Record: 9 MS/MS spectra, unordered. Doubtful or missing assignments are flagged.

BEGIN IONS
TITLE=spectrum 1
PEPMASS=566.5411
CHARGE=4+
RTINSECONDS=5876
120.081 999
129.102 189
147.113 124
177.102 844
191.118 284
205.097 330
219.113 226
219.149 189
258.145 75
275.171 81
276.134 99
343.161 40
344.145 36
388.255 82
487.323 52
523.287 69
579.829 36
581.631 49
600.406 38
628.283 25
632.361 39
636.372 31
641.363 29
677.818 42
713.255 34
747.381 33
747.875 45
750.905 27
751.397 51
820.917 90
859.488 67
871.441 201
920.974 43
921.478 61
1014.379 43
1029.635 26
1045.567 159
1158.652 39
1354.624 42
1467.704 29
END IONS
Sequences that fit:
#1 GFAFVTFD(-18.01)DHDSVDKIVIQK (35%)
#2 GFAFVTFDD(-18.01)HDSVDKIVIQK (35%)
#3 GFAFVTFDDHD(-18.01)SVDKIVIQK (15%)
Positional isomers that this scan does not fully resolve.
Peaks accounted for (first sequence): 120.081 -> imm(F), 129.102 -> y1-H2O, 147.113 -> y1, 177.102 -> a2, 191.118 -> int(FA-CO), 205.097 -> b2, 219.113 -> int(FA), 258.145 -> y2-NH3, 275.171 -> y2, 276.134 -> b3, 388.255 -> y3, 487.323 -> y4, 600.406 -> y5, 632.361 -> y11-H2O++, 641.363 -> y11++, 747.381 -> y13++, 820.917 -> y14++, 871.441 -> y15++, 920.974 -> y16++, 921.478 -> y16++ 13C, 1029.635 -> y9

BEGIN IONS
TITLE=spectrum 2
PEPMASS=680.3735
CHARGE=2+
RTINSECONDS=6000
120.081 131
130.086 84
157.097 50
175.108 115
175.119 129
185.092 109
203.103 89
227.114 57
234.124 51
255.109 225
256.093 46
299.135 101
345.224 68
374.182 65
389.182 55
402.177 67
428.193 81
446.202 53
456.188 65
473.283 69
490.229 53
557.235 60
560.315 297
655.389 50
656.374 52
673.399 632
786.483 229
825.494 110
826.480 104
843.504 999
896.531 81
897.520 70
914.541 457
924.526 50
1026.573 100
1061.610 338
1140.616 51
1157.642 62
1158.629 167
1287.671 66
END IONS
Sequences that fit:
#1 T(-18.01)TNFAGILSQGLR (20%)
#2 TT(-18.01)NFAGILSQGLR (20%)
Positional isomers that this scan does not fully resolve.
Peaks accounted for (first sequence): 120.081 -> imm(F), 157.097 -> a2, 175.119 -> y1, 185.092 -> b2, 299.135 -> b3, 345.224 -> y3, 428.193 -> b4-H2O, 446.202 -> b4, 473.283 -> y4, 557.235 -> b6-NH3, 560.315 -> y5, 655.389 -> y6-H2O, 656.374 -> y6-NH3, 673.399 -> y6, 786.483 -> y7, 825.494 -> y8-H2O, 826.480 -> y8-NH3, 843.504 -> y8, 896.531 -> y9-H2O, 897.520 -> y9-NH3, 914.541 -> y9, 1061.610 -> y10, 1157.642 -> y11-H2O, 1158.629 -> y11-NH3

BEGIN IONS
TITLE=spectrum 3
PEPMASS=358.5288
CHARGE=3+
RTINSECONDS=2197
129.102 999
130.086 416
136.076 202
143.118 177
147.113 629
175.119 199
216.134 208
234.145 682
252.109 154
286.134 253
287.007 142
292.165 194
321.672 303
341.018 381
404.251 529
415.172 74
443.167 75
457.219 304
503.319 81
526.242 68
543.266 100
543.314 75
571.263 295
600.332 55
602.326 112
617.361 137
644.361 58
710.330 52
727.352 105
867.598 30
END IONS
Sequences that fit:
#1 (+27.99)-KYHNVGLSK (70%)
#2 K(+27.99)YHNVGLSK (15%)
Positional isomers that this scan does not fully resolve.
Protein: Heterogeneous nuclear ribonucleoprotein D0 (HNRNPD, Q14103)
Residues: 243-251
Peaks accounted for (first sequence): 129.102 -> a1, 130.086 -> y1-NH3, 136.076 -> imm(Y), 147.113 -> y1, 216.134 -> y2-H2O, 234.145 -> y2, 252.109 -> int(HN), 286.134 -> b4++, 292.165 -> a2, 404.251 -> y4, 415.172 -> int(YHN), 457.219 -> b3, 503.319 -> y5, 543.266 -> a4, 571.263 -> b4, 600.332 -> y6-NH3, 617.361 -> y6, 710.330 -> b6-NH3, 727.352 -> b6

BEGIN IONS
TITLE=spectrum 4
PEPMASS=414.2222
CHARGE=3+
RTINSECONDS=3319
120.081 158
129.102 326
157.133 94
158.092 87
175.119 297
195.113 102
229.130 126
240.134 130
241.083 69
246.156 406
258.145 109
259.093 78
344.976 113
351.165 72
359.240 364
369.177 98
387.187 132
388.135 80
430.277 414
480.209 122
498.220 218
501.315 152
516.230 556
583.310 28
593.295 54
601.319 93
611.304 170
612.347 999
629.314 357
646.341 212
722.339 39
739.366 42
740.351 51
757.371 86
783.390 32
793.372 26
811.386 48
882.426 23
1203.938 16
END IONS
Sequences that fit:
#1 KEEELQ(-17.03)AALAR (75%)
Peaks accounted for: 158.092 -> y1-NH3, 175.119 -> y1, 229.130 -> y2-NH3, 240.134 -> b2-H2O, 241.083 -> int(EE-H2O), 246.156 -> y2, 258.145 -> b2, 259.093 -> int(EE), 359.240 -> y3, 369.177 -> b3-H2O, 387.187 -> b3, 388.135 -> int(EEE), 430.277 -> y4, 498.220 -> b4-H2O, 501.315 -> y5, 516.230 -> b4, 601.319 -> a5, 611.304 -> b5-H2O, 612.347 -> y6, 629.314 -> b5, 722.339 -> b6-H2O, 740.351 -> b6, 783.390 -> a7, 793.372 -> b7-H2O, 811.386 -> b7, 882.426 -> b8

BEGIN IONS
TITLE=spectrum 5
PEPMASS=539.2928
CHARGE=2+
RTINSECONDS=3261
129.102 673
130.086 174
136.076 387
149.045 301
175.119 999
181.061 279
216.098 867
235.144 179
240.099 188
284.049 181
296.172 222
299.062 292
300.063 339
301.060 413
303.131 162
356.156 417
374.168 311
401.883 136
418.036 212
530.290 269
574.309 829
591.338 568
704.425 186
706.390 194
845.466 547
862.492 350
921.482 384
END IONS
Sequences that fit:
#1 SQSALPYRR (99%)
Modified residues: none
Precursor mass error: -1.5 ppm
Matched intensity: 61%
Protein: Small ribosomal subunit protein uS15 (RPS13, P62277)
Residues: 12-20
Peptide ends: one end was not made by the enzyme
Peaks accounted for: 136.076 -> imm(Y), 175.119 -> y1, 216.098 -> b2, 296.172 -> y4++, 303.131 -> b3, 356.156 -> b4-H2O, 374.168 -> b4, 530.290 -> p-H2O++, 574.309 -> y4-NH3, 591.338 -> y4, 704.425 -> y5, 845.466 -> y7-NH3, 862.492 -> y7

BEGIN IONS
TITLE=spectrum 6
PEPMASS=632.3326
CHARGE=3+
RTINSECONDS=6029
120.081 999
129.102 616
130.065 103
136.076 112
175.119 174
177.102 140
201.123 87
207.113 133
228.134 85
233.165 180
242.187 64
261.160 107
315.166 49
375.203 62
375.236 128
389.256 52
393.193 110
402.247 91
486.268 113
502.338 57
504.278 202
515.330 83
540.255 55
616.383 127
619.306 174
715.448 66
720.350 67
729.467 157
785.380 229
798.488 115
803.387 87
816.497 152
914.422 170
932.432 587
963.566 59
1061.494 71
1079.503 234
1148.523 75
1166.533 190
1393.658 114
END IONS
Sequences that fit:
#1 KLFIGGLSFET(-18.01)TDESLR (85%)
Modified residues: dehydration on T11
Precursor mass error: -4.0 ppm
Matched intensity: 79%
Peaks accounted for: 120.081 -> imm(F), 175.119 -> y1, 201.123 -> int(LS), 228.134 -> int(IGG), 233.165 -> int(LF-CO), 242.187 -> b2, 261.160 -> int(LF), 315.166 -> int(GGLS), 375.203 -> int(FIGG), 375.236 -> y3, 389.256 -> b3, 393.193 -> y7-H2O++, 486.268 -> y4-H2O, 502.338 -> b4, 504.278 -> y4, 540.255 -> y9++, 616.383 -> b6, 619.306 -> y5, 720.350 -> y6, 729.467 -> b7, 785.380 -> y7-H2O, 798.488 -> b8-H2O, 803.387 -> y7, 816.497 -> b8, 914.422 -> y8-H2O, 932.432 -> y8, 963.566 -> b9, 1061.494 -> y9-H2O, 1079.503 -> y9, 1148.523 -> y10-H2O, 1166.533 -> y10, 1393.658 -> y13

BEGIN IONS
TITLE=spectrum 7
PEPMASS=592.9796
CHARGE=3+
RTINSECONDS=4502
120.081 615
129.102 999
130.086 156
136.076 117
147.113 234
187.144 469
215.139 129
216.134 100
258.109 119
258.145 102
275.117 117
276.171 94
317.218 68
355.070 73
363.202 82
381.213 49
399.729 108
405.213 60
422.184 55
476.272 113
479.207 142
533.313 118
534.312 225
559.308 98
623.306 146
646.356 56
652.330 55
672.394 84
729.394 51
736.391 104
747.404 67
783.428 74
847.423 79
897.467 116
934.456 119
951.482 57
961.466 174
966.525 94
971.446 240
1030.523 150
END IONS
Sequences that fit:
#1 FKEQLTPS(-18.01)QIM(+15.99)SLEK (50%)
#2 FKEQLT(-18.01)PSQIM(+15.99)SLEK (10%)
Positional isomers that this scan does not fully resolve.
Peaks accounted for (first sequence): 120.081 -> imm(F), 129.102 -> y1-H2O, 130.086 -> y1-NH3, 147.113 -> y1, 258.145 -> y2-H2O, 276.171 -> b2, 381.213 -> int(LTPS(-18.01)), 405.213 -> b3, 476.272 -> y4, 559.308 -> y5-CH4SO, 623.306 -> y5, 646.356 -> b5, 672.394 -> y6-CH4SO, 729.394 -> b6-H2O, 736.391 -> y6, 747.404 -> b6, 847.423 -> y7-NH3, 966.525 -> y9-CH4SO, 1030.523 -> y9

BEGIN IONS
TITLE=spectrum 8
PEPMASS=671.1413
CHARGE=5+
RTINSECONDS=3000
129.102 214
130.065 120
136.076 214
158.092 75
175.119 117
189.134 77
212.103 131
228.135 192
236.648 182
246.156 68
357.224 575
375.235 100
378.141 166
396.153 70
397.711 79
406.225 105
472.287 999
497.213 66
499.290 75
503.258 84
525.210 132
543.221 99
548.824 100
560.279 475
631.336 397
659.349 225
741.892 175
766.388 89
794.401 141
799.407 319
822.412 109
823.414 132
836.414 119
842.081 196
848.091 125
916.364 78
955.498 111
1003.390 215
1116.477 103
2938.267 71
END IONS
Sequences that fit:
#1 GPPRPRPAPAVGEAEDKENQQATSGPNQPSVR(+14.02) (35%)
Peaks accounted for: 189.134 -> y1, 212.103 -> int(PN), 228.135 -> y4-NH3++, 236.648 -> y4++, 357.224 -> y3-H2O, 375.235 -> y3, 397.711 -> y7-NH3++, 406.225 -> y7++, 472.287 -> y4, 499.290 -> b10++, 548.824 -> b11++, 741.892 -> b15++, 799.407 -> b16++, 955.498 -> y9

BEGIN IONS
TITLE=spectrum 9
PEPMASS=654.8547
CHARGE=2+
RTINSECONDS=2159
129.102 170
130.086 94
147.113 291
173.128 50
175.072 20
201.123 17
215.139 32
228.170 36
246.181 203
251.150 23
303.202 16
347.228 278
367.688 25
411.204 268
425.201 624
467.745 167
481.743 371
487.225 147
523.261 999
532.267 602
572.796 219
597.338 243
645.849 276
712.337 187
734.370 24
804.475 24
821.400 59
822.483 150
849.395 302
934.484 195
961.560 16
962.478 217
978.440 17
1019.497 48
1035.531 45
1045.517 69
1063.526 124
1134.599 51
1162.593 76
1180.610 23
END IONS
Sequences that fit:
#1 DSQRPGAHLTVK (99%)
Modified residues: none
Precursor mass error: +0.2 ppm
Matched intensity: 91%
Peptide ends: one end was not made by the enzyme
Peaks accounted for: 129.102 -> y1-H2O, 130.086 -> y1-NH3, 147.113 -> y1, 173.128 -> int(TV-CO), 175.072 -> a2, 201.123 -> int(TV), 215.139 -> int(LT), 228.170 -> y2-H2O, 246.181 -> y2, 251.150 -> int(HL), 347.228 -> y3, 425.201 -> b8++, 481.743 -> b9++, 487.225 -> b4, 523.261 -> b10-H2O++, 532.267 -> b10++, 572.796 -> b11-H2O++, 597.338 -> y11++, 645.849 -> p-H2O++, 712.337 -> b7, 804.475 -> y8-H2O, 821.400 -> a8, 822.483 -> y8, 849.395 -> b8, 934.484 -> a9, 961.560 -> y9-NH3, 962.478 -> b9, 1035.531 -> a10, 1045.517 -> b10-H2O, 1063.526 -> b10, 1134.599 -> a11, 1162.593 -> b11

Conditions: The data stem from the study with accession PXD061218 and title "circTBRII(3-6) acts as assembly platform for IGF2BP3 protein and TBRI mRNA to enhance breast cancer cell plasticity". This one is from Homo sapiens. Recorded for this sample: strain: MDA-MB-231; material: cell lysate; extract: RNA pull-down with biotinylated antisense probe, on-bead tryptic digest. Digestion was done with trypsin. Mass spectrometer: Orbitrap Exploris 480. Fragmentation method: HCD.